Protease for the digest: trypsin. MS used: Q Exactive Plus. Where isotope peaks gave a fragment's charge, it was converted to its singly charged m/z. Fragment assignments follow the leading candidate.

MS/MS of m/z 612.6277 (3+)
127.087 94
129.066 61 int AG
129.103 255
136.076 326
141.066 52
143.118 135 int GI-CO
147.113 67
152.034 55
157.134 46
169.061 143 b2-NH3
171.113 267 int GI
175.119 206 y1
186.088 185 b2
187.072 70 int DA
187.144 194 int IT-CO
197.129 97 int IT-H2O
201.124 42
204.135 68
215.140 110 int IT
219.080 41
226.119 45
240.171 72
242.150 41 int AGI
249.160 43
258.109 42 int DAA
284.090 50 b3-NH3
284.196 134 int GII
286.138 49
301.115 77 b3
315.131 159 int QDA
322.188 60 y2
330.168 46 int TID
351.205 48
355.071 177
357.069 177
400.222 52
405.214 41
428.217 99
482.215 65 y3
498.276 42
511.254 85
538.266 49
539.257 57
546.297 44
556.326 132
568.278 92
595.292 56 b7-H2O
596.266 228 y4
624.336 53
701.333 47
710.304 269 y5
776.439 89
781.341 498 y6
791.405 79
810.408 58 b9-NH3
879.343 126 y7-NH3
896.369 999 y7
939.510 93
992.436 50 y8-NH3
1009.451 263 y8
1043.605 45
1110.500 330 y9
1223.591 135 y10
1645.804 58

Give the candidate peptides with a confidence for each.
GQDAAGIITIDANNC(cam)FR [firm]